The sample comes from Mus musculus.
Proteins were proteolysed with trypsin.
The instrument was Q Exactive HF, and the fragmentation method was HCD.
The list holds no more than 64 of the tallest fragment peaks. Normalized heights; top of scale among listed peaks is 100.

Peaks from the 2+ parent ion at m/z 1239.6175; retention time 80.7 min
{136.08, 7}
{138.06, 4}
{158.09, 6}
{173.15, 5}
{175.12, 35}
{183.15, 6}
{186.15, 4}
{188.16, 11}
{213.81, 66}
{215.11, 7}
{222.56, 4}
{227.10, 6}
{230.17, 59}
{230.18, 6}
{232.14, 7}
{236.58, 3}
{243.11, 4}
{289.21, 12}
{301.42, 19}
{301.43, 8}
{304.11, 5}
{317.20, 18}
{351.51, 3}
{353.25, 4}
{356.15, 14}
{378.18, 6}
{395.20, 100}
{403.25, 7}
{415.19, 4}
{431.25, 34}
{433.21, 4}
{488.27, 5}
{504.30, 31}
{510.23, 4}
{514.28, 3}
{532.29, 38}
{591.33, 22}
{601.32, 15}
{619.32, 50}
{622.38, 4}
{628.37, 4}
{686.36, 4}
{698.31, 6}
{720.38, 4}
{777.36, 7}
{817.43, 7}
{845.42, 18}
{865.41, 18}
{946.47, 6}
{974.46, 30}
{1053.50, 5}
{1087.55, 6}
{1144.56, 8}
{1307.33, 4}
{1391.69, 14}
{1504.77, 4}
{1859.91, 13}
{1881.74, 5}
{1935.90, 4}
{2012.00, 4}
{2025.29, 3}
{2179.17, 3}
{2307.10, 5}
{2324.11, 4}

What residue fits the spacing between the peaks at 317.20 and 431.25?
The gap is 114.05, which matches asparagine (N), residue mass 114.04.

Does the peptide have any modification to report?
Yes, a TMT 6/10/11-plex tag on the N-terminus.

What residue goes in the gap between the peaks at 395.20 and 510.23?
The gap is 115.03, which matches aspartate (D), residue mass 115.03.

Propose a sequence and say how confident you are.
[TMT6plex]-SNTSPEELGPLANQLTSDYGR
ID confidence: very strong, 99%

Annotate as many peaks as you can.
395.20 is y3; 230.17 is intact tag; 619.32 is b4; 532.29 is b3; 175.12 is y1; 431.25 is b2; 504.30 is a3; 974.46 is b7; 591.33 is a4; 845.42 is b6; 317.20 is b1; 601.32 is b4-H2O; 1391.69 is y13; 356.15 is internal PEE; 1859.91 is y17; 289.21 is a1; 1144.56 is b9; 136.08 is immonium Y; 403.25 is a2; 232.14 is y2; 215.11 is y2-NH3; 817.43 is a6; 946.47 is a7; 158.09 is y1-NH3; 227.10 is internal PE; 1087.55 is b8; 698.31 is y6; 378.18 is y3-NH3; 1053.50 is y9; 304.11 is internal TSD; 243.11 is internal NQ; 510.23 is y4; 1504.77 is y14; 514.28 is b3-H2O